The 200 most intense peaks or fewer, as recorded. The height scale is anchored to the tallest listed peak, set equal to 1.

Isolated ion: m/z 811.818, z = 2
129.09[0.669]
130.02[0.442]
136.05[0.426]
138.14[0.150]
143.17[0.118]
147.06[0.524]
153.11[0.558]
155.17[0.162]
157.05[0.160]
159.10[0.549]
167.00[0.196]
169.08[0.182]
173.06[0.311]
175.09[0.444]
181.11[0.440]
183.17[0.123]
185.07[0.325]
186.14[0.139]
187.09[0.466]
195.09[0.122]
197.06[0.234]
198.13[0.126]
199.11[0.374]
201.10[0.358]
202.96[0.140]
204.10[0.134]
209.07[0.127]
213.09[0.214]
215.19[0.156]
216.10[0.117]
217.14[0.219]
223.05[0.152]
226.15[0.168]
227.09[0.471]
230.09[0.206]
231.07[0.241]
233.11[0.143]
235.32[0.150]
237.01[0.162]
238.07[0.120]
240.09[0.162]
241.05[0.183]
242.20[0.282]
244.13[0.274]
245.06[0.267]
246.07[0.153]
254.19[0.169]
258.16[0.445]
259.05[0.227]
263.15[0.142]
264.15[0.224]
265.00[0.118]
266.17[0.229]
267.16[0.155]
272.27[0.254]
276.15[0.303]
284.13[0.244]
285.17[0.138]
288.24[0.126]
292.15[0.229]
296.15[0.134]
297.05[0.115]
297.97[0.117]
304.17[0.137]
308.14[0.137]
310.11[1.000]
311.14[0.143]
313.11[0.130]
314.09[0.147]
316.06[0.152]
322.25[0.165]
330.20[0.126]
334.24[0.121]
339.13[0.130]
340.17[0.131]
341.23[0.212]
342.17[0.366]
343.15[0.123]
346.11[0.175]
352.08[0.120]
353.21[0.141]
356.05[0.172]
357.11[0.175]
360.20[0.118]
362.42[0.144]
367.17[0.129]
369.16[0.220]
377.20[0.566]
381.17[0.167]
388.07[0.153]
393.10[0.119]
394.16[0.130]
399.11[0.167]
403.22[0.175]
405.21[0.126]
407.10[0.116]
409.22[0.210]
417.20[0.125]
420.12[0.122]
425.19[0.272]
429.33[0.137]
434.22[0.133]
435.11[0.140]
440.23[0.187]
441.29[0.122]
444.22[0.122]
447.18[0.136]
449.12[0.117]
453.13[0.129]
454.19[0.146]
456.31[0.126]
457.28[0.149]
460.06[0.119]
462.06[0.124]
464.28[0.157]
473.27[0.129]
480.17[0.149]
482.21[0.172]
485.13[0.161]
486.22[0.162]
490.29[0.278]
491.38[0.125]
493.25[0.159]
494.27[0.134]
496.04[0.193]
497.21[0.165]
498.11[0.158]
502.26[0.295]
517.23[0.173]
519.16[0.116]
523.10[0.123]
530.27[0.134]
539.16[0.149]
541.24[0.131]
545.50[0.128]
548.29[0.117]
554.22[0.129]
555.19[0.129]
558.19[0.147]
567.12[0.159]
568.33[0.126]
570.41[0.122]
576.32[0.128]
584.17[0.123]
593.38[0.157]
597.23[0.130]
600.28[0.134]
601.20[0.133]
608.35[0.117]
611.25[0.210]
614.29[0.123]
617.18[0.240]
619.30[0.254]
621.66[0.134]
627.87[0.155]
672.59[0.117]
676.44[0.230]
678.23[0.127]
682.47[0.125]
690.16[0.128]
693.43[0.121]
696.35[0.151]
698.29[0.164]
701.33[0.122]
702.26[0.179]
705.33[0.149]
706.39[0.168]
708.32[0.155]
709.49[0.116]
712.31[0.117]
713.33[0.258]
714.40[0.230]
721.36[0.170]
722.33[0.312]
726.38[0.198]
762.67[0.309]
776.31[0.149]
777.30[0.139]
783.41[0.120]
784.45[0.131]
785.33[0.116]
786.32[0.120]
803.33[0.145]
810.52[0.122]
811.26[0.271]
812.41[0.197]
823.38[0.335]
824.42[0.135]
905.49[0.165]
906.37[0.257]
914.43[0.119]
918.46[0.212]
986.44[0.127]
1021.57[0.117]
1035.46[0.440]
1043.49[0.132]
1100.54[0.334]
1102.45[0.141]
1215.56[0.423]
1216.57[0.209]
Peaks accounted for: {"147.06": "y1 +K", "276.15": "y2 +E", "377.20": "y3 +T", "490.29": "y4 +I", "619.30": "y5 +E", "722.33": "y6 +C", "823.38": "y7 +T", "986.44": "y8 +Y", "1043.49": "y9 +G", "1100.54": "y10 +G", "1215.56": "y11 +D", "523.10": "b4", "129.09": "y1-H2O", "181.11": "b2-H3PO4", "310.11": "b3-H3PO4", "425.19": "b4-H3PO4", "482.21": "b5-H3PO4", "539.16": "b6-H3PO4", "702.26": "b7-H3PO4", "906.37": "b9-H3PO4", "1035.46": "b10-H3PO4", "762.67": "precursor-H3PO4++", "136.05": "Imm-Y", "491.38": "y4 isotope", "824.42": "y7 isotope", "1216.57": "y11 isotope"}
Top candidate: T(+79.97)PEDGGYTCEITEK - 99%
PTMs: phosphorylation on T1
Formula: C64H100N15O30PS
Theoretical neutral mass: 1621.6219 Da
Cleavages seen: 11 of 13
Protein match: Microtubule-associated protein 1B (Map1b, P14873)
Residues: 1928-1941
Observed mass: 1621.621 Da
Residues the ladder does not order: T1-E3

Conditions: Sample source (organism): Mus musculus. The instrument was Orbitrap Fusion Lumos. The fragment scans are low resolution (about ±0.5 m/z).